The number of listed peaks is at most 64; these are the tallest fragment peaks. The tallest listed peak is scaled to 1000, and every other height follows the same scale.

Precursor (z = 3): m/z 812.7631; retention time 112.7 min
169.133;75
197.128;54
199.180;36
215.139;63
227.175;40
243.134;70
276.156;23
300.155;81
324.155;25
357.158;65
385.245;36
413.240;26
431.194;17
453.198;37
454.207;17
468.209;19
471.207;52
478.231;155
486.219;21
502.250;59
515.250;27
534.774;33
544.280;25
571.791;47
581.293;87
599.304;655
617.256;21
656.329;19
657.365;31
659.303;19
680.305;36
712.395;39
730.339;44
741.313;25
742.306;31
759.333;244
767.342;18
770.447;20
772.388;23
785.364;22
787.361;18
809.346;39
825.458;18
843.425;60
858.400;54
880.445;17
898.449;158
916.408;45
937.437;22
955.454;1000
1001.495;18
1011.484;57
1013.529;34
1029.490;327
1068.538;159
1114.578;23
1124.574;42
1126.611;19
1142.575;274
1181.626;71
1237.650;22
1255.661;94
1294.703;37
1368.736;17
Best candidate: IEGIADLGEMILLLPVC[Carbamidomethyl]PPEEK - 99%
Modifications: carbamidomethylation on C17
Chemical formula: C109H182N24O34S2
Precursor error: -0.7 ppm
Cleavages seen: 14 of 21
Source protein: Glutathione S-transferase A1 (GSTA1, P08263)
Species: Homo sapiens
Residues whose order the peaks leave open: I1-E2, A5-D6, L7-E9, C17-P18, P19-E20, E21-K22
Peak labels:
169.133;75 <internal-PV-28>
197.128;54 <internal-PV>
199.180;36 <internal-IL-28>
215.139;63 <a2>
227.175;40 <internal-IL>
243.134;70 <b2>
276.156;23 <y2>
300.155;81 <b3>
324.155;25 <internal-PPE>
357.158;65 <internal-PVC[Carbamidomethyl]>
385.245;36 <a4>
413.240;26 <b4>
431.194;17 <internal-LGEM>
453.198;37 <internal-PPEE>
454.207;17 <?>
468.209;19 <?>
471.207;52 <?>
478.231;155 <y8^2>
486.219;21 <?>
502.250;59 <y4>
515.250;27 <?>
534.774;33 <y9^2>
544.280;25 <?>
571.791;47 <?>
581.293;87 <b6-18>
599.304;655 <b6>
617.256;21 <?>
656.329;19 <?>
657.365;31 <?>
659.303;19 <?>
680.305;36 <internal-PVC[Carbamidomethyl]PPE>
712.395;39 <?>
730.339;44 <?>
741.313;25 <?>
742.306;31 <y6-17>
759.333;244 <y6>
767.342;18 <?>
770.447;20 <?>
772.388;23 <?>
785.364;22 <?>
787.361;18 <?>
809.346;39 <?>
825.458;18 <?>
843.425;60 <?>
858.400;54 <y7>
880.445;17 <b9-18>
898.449;158 <b9>
916.408;45 <?>
937.437;22 <y8-18>
955.454;1000 <y8>
1001.495;18 <a10>
1011.484;57 <b10-18>
1013.529;34 <?>
1029.490;327 <b10>
1068.538;159 <y9>
1114.578;23 <a11>
1124.574;42 <b11-18>
1126.611;19 <?>
1142.575;274 <b11>
1181.626;71 <y10>
1237.650;22 <b12-18>
1255.661;94 <b12>
1294.703;37 <y11>
1368.736;17 <b13>

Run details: Organism: Homo sapiens. Fragmented by HCD.